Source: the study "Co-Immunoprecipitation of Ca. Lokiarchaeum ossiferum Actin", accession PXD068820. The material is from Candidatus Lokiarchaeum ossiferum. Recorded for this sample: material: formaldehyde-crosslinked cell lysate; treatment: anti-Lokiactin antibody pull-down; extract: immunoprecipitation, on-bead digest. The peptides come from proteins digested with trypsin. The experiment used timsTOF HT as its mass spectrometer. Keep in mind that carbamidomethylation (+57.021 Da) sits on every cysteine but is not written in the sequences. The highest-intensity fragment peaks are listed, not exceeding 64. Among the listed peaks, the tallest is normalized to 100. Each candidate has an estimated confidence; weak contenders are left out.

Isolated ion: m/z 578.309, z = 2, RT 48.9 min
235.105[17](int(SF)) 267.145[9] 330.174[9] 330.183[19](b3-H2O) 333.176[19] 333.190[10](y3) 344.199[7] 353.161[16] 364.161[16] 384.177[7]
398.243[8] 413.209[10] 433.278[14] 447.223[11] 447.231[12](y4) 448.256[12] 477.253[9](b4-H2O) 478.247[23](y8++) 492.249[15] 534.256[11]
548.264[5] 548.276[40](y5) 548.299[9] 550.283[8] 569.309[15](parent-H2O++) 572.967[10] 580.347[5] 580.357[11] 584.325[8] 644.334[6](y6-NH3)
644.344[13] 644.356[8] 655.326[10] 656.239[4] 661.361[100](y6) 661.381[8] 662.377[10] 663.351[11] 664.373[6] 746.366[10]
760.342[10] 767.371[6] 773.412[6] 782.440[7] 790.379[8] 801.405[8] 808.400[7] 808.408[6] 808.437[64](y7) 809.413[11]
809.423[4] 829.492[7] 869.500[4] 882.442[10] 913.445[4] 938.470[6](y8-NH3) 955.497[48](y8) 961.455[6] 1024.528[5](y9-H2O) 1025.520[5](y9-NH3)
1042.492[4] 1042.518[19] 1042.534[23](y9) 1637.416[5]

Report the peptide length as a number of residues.
Length: 10 residues.

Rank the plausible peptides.
LSFFLTNASR
ID confidence: 0.99
Lower-ranked matches: none close